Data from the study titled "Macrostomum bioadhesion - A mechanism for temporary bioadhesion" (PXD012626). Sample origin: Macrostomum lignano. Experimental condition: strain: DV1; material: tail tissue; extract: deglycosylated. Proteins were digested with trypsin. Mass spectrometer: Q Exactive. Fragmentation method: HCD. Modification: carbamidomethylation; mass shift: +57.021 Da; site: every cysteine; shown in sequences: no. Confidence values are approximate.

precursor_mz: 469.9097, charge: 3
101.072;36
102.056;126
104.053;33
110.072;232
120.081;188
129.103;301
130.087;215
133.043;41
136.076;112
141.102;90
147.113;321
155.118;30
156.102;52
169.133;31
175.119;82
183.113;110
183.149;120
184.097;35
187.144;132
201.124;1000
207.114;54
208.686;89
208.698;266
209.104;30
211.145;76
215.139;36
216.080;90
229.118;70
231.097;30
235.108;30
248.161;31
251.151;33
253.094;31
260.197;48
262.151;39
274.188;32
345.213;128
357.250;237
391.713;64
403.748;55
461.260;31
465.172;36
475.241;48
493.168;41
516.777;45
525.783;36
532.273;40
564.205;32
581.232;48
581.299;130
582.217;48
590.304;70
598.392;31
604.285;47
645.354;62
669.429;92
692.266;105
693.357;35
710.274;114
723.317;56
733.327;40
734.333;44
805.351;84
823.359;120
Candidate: DLEEDHAQIPIK
Estimated confidence: firm, 99%
Mods: none
Formula: C61H98N16O22
Intensity explained: 54%
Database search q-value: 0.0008
Neutral mass: 1406.707 Da
Order not fixed by the main ion series: D1-L2, Q8-I9
Ion assignments: 101.072 Imm-Q, 102.056 Imm-E, 110.072 Imm-H, 129.103 y1-H2O, 130.087 y1-NH3, 147.113 y1, 183.149 int IP-CO, 201.124 a2, 209.104 int HA, 211.145 int IP, 229.118 b2, 253.094 int DH, 260.197 y2, 357.250 y3, 403.748 y7(2+), 461.260 y8(2+), 516.777 y9-H2O(2+), 525.783 y9(2+), 581.299 y10-H2O(2+), 590.304 y10(2+), 598.392 y5, 669.429 y6